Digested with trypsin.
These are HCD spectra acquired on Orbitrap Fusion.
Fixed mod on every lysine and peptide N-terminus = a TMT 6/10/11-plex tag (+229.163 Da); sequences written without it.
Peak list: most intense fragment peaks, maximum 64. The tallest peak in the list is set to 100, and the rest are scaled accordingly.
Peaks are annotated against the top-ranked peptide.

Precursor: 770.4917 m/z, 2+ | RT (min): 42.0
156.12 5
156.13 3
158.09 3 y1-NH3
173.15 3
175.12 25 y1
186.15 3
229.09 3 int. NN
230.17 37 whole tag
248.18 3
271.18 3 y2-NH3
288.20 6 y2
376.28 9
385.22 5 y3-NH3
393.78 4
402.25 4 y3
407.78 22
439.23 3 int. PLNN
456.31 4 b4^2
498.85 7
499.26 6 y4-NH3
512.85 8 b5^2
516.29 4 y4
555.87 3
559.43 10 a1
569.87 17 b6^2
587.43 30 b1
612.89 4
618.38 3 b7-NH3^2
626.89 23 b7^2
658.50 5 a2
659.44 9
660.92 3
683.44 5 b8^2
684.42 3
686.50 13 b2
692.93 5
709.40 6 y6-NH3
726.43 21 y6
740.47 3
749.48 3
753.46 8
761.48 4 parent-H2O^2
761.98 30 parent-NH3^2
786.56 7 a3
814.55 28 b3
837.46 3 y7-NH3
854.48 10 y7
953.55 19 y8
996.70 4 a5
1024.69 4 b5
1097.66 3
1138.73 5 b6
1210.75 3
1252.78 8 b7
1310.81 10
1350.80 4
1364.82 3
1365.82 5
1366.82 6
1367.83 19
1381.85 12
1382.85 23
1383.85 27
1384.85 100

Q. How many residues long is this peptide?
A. The peptide has 9 residues.

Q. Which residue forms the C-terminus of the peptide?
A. Arginine, symbol R.

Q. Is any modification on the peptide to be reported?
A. No.

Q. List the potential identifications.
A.
* KVQPLNNLR	0.99

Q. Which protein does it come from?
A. tyrosinase (Q27598), residues 259 to 267 (not unique: other genes encoding it, 3).

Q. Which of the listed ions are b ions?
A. b1, b2, b3, b4, b5, b6, b7 and b8.